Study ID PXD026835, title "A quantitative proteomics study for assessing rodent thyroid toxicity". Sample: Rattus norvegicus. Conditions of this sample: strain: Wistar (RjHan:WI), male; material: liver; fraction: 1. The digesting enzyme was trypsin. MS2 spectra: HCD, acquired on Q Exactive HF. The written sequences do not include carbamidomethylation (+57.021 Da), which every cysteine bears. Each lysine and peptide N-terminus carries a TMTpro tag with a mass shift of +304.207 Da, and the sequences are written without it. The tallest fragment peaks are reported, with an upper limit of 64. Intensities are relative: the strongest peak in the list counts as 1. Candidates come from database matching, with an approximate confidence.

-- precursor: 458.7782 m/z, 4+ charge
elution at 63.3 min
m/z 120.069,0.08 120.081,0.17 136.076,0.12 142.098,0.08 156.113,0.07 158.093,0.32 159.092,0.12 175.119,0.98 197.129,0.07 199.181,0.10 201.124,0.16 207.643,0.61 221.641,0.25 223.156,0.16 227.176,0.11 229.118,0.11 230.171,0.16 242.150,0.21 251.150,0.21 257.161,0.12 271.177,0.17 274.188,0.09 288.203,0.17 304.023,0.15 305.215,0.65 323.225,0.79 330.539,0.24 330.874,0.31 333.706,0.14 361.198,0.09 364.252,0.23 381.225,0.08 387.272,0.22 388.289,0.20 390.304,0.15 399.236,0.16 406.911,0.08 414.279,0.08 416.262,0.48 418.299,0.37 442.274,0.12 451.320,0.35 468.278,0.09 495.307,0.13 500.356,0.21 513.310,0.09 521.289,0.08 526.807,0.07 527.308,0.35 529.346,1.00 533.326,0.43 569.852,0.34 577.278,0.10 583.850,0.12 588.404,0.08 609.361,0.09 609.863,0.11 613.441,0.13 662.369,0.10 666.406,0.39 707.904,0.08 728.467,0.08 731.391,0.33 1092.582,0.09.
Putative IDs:
#1 HVGSRRPHAQLLR picked at isotope +1 | 0.30
Peak labels: 529.346 y4, 175.119 y1, 305.215 tag ion, 158.093 y1-17, 330.874 y8^3, 221.641 b1^2, 288.203 y2, 271.177 b2^2, 442.274 b1, 414.279 a1